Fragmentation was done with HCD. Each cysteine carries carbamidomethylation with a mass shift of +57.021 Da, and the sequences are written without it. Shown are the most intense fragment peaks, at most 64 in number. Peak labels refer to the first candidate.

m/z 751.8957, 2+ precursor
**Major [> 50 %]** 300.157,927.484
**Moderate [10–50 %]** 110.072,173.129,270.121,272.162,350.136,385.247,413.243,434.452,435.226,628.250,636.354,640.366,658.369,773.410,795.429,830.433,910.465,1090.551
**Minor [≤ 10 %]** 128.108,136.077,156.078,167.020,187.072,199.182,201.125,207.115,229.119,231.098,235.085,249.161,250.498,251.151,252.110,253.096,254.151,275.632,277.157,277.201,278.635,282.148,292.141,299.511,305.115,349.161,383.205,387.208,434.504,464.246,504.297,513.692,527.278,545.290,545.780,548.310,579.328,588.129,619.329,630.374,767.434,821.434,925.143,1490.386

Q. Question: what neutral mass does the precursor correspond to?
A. Using (m/z − 1.00728) × 2, the mass is 1501.777 Da.

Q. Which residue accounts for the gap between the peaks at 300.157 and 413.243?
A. They sit 113.086 apart, and that matches leucine or isoleucine (L/I) (residue mass 113.084).

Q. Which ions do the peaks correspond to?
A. 270.121 (y2); 383.205 (y3); 579.328 (y5); 636.354 (y6); 773.410 (y7); 387.208 (y7^2); 830.433 (y8); 927.484 (y9); 464.246 (y9^2); 1090.551 (y10); 545.780 (y10^2); 187.072 (b2); 300.157 (b3); 413.243 (b4); 252.110 (y2-H2O); 253.096 (y2-NH3); 619.329 (y6-NH3); 910.465 (y9-NH3); 282.148 (b3-H2O); 272.162 (a3); 385.247 (a4); 201.125 (int DI-CO); 229.119 (int DI); 249.161 (int IY-CO); 251.151 (int IH); 254.151 (int GPV); 277.157 (int IY); 292.141 (int PGH); 349.161 (int PGHG); 545.290 (int PGHGPV); 110.072 (imm(H)); 136.077 (imm(Y))

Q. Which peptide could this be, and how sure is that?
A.
1) ADIIYPGHGPVIHN, 0.99

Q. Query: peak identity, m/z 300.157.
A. m/z 300.157 is due to b3, that is, the first 3 residues (ADI), charge 1+.